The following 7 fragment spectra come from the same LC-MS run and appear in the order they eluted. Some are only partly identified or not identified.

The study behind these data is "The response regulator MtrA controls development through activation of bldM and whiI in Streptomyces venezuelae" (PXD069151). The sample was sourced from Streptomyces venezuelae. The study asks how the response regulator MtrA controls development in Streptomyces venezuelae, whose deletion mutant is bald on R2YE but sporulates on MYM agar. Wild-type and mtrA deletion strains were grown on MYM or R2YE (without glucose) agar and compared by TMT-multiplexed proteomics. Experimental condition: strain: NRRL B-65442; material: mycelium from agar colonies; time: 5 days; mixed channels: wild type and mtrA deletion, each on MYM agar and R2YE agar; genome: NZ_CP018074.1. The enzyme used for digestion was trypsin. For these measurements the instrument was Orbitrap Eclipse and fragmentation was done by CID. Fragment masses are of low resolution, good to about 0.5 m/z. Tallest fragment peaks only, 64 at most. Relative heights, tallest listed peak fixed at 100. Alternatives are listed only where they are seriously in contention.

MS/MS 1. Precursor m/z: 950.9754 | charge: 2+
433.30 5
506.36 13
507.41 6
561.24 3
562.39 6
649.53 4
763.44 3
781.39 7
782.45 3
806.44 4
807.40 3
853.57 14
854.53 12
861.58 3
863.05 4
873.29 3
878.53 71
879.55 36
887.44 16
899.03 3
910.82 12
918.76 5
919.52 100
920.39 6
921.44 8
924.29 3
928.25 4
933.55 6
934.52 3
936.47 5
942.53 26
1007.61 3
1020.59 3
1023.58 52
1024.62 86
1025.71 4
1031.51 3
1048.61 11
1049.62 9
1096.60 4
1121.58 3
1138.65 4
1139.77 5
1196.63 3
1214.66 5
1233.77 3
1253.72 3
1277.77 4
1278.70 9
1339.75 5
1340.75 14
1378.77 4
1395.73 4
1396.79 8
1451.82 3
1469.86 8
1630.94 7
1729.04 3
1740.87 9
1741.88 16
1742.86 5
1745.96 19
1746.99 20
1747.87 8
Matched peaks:
  506.36 y4+
  853.57 y7+
  1023.58 y9+
  1138.65 y10+
  1339.75 y13+
  433.30 b1+
  562.39 b2+
  649.53 b3+
  763.44 b5+
  878.53 b6+
  1048.61 b8+
  1395.73 b11+
  1121.58 y10-NH3+
  1451.82 y14-NH3+
  861.58 b6-NH3+
  1031.51 b8-NH3+
  1214.66 b10-H2O+
  1378.77 b11-NH3+
  1020.59 a8+
  507.41 y4+ isotope
  879.55 b6+ isotope
  1049.62 b8+ isotope
Candidates: {"(tmtpro)-QESGGN(deam)GLPSYPHPR": 0.99}
Neutral mass: 1899.936 Da

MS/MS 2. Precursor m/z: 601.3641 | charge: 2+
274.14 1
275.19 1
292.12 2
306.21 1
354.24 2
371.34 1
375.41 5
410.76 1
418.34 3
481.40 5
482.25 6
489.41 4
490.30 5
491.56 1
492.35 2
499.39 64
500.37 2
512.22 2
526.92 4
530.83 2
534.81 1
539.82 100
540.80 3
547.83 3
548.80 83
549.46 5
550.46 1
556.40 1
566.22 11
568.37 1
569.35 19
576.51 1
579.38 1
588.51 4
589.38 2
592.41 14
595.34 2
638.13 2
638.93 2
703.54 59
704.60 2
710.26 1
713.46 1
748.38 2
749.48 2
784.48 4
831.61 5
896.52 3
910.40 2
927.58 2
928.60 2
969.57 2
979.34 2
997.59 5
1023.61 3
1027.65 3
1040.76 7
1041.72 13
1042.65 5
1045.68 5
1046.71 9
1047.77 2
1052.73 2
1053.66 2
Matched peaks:
  499.39 y4+
  784.48 y7+
  418.34 b1+
  489.41 b2+
  588.51 b3+
  703.54 b4+
  831.61 b5+
  928.60 b6+
  1027.65 b7+
  481.40 y4-H2O+
  592.41 precursor-H2O++
  500.37 y4+ isotope
  704.60 b4+ isotope
Candidates: {"(tmtpro)-LAVDQPVR": 0.99}
Neutral mass: 1200.714 Da
Specificity: one end was not made by the enzyme

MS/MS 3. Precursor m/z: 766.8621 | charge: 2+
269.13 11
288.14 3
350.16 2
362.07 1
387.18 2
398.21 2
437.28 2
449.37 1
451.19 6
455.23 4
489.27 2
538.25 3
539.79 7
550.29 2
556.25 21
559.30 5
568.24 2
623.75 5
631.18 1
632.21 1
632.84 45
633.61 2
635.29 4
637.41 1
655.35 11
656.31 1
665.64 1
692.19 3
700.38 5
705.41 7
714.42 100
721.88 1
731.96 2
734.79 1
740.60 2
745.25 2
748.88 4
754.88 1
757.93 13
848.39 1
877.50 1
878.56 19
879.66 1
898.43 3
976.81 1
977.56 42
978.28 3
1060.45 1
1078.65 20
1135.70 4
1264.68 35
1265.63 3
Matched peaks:
  269.13 y2+
  398.21 y3+
  455.23 y4+
  556.25 y5+
  655.35 y6+
  898.43 y8+
  635.29 b4+
  878.56 b6+
  977.56 b7+
  1078.65 b8+
  1135.70 b9+
  1264.68 b10+
  538.25 y5-H2O+
  757.93 precursor-H2O++
  656.31 y6+ isotope
  879.66 b6+ isotope
  1265.63 b10+ isotope
Candidates: {"(tmtpro)-GSGEGWVTGEYS": 0.99}
Neutral mass: 1531.710 Da
Specificity: one end was not made by the enzyme

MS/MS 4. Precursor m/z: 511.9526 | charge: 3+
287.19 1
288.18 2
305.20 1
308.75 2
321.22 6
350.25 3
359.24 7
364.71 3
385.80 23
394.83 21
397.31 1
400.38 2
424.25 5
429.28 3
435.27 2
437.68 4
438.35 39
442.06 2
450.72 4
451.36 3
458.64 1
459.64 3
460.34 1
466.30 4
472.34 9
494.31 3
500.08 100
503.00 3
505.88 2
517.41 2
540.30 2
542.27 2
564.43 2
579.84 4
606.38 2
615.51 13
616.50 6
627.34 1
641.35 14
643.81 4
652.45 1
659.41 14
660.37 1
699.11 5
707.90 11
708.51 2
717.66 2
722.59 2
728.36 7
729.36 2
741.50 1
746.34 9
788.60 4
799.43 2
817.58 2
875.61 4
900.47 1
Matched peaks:
  659.41 y7+
  746.34 y8+
  717.66 b4+
  788.60 b5+
  394.83 b5++
  875.61 b6+
  438.35 b6++
  615.51 b10++
  707.90 b12++
  641.35 y7-H2O+
  728.36 y8-H2O+
  606.38 b10-H2O++
  660.37 y7+ isotope
Candidates: {"(tmtpro)-IVVTASPDAAGQT": 0.99}
Neutral mass: 1532.836 Da
Specificity: one end was not made by the enzyme

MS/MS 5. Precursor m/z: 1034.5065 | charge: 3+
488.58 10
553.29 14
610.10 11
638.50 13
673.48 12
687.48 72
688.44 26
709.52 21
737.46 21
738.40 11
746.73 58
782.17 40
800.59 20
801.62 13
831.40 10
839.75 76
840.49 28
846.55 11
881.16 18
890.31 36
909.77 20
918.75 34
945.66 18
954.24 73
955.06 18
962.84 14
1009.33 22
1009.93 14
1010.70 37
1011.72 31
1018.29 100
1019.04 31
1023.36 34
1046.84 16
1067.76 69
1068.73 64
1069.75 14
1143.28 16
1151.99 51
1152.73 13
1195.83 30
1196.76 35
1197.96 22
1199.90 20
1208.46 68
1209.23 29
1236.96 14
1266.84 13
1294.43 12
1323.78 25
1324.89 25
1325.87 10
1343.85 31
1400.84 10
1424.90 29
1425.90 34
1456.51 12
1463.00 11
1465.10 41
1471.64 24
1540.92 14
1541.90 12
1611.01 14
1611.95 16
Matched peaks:
  687.48 y6+
  800.59 y7+
  1010.70 y9+
  1067.76 y10+
  1195.83 y11+
  1266.84 y12+
  1323.78 y13+
  1424.90 y14+
  1611.01 y16+
  709.52 b4+
  846.55 b5+
  488.58 b6++
  610.10 b8++
  638.50 b9++
  746.73 b11++
  782.17 b12++
  839.75 b13++
  890.31 b14++
  918.75 b15++
  954.24 b16++
  1018.29 b17++
  1046.84 b18++
  1151.99 b20++
  1208.46 b21++
  1236.96 b22++
  881.16 b14-H2O++
  909.77 y26+++ or b15-H2O++
  688.44 y6+ isotope
  801.62 y7+ isotope
  1324.89 y13+ isotope
  1611.95 y16+ isotope
Candidates: {"(tmtpro)-AAFDHEENGSEADTGAQGPLLGNVLER": 0.99}
Neutral mass: 3100.498 Da
Specificity: one end was not made by the enzyme

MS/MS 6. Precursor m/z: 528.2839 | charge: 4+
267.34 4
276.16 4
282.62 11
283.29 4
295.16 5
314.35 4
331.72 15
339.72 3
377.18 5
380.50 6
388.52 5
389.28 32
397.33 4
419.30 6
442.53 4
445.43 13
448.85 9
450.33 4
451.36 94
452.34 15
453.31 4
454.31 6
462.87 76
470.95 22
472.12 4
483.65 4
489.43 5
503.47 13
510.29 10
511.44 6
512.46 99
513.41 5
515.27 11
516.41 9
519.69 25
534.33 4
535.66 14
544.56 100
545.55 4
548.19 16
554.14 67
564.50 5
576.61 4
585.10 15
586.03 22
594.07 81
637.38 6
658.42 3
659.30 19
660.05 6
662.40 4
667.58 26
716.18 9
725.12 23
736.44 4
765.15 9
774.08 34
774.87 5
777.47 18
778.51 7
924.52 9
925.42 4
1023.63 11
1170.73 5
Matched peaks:
  451.36 y1+
  564.50 y2+
  397.33 y4++
  470.95 y5++
  544.56 y6++
  594.07 y7++
  667.58 y8++
  725.12 y9++
  419.30 b1+
  534.33 b2+
  662.40 b3+
  331.72 b3++
  777.47 b4+
  389.28 b4++
  924.52 b5+
  462.87 b5++
  1023.63 b6+
  512.46 b6++
  1170.73 b7+
  586.03 b7++
  659.30 b8++
  774.08 b10++
  716.18 y9-H2O++
  503.47 b6-H2O++
  765.15 b10-H2O++
  452.34 y1+ isotope
  778.51 b4+ isotope
  925.42 b5+ isotope
Candidates: {"(tmtpro)-NDQDFVFFN(deam)NLK(tmtpro)": 0.60, "(tmtpro)-NDQDFVFFNN(deam)LK(tmtpro)": 0.40}
These differ only in where the modification sits.
Neutral mass: 2109.106 Da

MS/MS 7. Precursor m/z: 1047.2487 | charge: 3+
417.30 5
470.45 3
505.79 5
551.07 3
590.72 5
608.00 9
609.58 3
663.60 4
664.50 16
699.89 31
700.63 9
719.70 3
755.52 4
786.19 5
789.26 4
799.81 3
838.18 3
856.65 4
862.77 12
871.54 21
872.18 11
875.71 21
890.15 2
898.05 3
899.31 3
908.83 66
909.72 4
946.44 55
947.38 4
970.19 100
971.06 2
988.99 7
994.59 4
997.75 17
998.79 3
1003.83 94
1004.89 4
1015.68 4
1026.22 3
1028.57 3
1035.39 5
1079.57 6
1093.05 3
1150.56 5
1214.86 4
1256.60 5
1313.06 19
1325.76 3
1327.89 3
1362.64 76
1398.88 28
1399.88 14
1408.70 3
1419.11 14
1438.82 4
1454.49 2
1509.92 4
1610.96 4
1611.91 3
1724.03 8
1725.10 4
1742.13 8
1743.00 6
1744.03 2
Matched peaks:
  417.30 y4+
  1742.13 y17+
  871.54 y17++
  1325.76 y27++
  856.65 b6+
  1028.57 b8+
  1214.86 b10+
  608.00 b10++
  1327.89 b11+
  664.50 b11++
  1398.88 b12+
  699.89 b12++
  1093.05 b20++
  1313.06 b24++
  1362.64 b25++
  1419.11 b26++
  1454.49 b27++
  862.77 y17-H2O++
  1015.68 b19-H2O++
  1399.88 b12+ isotope
  1743.00 y17+ isotope
Candidates: {"(tmtpro)-QGPGLVTAADIAPPAGVEVHNPDLVLATL": 0.90}
Neutral mass: 3138.724 Da
Specificity: one end was not made by the enzyme